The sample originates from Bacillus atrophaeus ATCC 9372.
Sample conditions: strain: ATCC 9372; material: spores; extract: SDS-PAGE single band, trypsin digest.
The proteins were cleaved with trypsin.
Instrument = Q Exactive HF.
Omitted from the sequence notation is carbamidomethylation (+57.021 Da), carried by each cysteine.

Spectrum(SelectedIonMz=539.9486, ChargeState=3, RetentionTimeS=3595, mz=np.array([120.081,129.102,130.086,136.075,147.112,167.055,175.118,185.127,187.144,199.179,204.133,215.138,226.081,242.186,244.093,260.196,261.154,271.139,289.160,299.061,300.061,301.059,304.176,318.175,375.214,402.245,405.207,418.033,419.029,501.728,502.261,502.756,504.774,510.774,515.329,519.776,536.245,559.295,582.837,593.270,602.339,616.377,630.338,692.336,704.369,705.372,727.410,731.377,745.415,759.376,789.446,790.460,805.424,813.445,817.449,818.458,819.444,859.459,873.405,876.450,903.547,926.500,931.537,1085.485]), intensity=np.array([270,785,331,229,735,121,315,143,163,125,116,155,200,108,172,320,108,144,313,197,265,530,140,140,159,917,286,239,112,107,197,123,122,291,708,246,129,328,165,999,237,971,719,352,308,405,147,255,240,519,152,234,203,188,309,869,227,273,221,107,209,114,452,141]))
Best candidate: FRAPSAENETLLNR
Estimated probability: 99%
Calculated monoisotopic mass: 1616.8271 Da; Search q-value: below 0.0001; Protein match: Iron-sulfur cluster carrier protein (BATR1942_19385, A0ABN3ZG69); Position in protein: 89-102; Measured neutral mass: 1616.824 Da; Residues whose order the peaks leave open: F1-R2, P4-S5
Peak identities: 120.081 = imm F; 175.118 = y1+; 289.160 = y2+; 304.176 = b2+; 375.214 = b3+; 402.245 = y3+; 501.728 = b9++; 515.329 = y4+; 559.295 = b5+; 602.339 = a6+; 616.377 = y5+; 630.338 = b6+; 727.410 = y6-H2O+; 731.377 = a7+; 745.415 = y6+; 759.376 = b7+; 859.459 = y7+; 873.405 = b8+; 1085.485 = b10-H2O+